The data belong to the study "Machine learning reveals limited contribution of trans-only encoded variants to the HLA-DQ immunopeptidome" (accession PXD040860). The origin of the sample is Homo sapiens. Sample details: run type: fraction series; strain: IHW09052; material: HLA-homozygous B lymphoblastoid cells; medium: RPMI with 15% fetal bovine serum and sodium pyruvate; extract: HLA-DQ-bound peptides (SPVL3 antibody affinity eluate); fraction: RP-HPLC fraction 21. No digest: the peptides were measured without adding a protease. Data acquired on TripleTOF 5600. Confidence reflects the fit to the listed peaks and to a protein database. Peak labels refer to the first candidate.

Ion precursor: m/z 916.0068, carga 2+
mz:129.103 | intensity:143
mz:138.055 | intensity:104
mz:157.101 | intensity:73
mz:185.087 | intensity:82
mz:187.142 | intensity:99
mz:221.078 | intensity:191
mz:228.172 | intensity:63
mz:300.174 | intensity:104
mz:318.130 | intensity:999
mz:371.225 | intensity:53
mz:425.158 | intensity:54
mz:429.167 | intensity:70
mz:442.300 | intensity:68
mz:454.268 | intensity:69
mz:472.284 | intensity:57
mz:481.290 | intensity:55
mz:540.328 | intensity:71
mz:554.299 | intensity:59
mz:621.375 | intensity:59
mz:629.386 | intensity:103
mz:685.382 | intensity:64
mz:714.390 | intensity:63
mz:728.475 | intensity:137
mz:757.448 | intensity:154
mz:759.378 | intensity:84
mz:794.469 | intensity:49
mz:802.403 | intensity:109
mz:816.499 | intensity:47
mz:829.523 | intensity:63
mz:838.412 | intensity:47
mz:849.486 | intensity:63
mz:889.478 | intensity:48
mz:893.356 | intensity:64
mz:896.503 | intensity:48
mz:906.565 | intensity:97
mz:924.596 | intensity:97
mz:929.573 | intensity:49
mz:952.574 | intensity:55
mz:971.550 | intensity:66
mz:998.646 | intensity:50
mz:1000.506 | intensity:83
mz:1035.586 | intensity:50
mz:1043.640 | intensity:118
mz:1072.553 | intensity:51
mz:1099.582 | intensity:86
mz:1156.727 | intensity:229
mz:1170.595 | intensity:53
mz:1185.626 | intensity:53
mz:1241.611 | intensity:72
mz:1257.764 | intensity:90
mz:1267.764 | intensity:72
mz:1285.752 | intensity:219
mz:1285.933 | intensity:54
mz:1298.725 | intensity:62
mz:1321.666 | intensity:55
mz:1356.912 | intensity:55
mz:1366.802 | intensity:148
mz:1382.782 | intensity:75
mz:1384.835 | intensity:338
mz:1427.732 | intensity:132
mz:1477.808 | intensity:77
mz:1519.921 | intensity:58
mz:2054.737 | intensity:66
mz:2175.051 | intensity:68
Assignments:
| m/z | ion |
|---|---|
| 221.078 | y(2) |
| 228.172 | b(2) |
| 318.130 | y(3) |
| 429.167 | y(4)-H2O |
| 442.300 | b(4) |
| 728.475 | b(7) |
| 757.448 | b(14)(2+) |
| 829.523 | b(8) |
| 849.486 | b(16)(2+) |
| 924.596 | b(9)-H2O |
| 1043.640 | b(10) |
| 1156.727 | b(11) |
| 1267.764 | b(12)-H2O |
| 1285.752 | b(12) |
| 1384.835 | b(13) |
Proposed sequence: VKTLTGKTITLEVEPSD
Estimated confidence: confident
Modified residues: none | Bonds covered: 11 of 16 | Observed mass: 1829.999 Da | Order taken from the database: V1-K2, T3-L4, T5-K7, I9-T10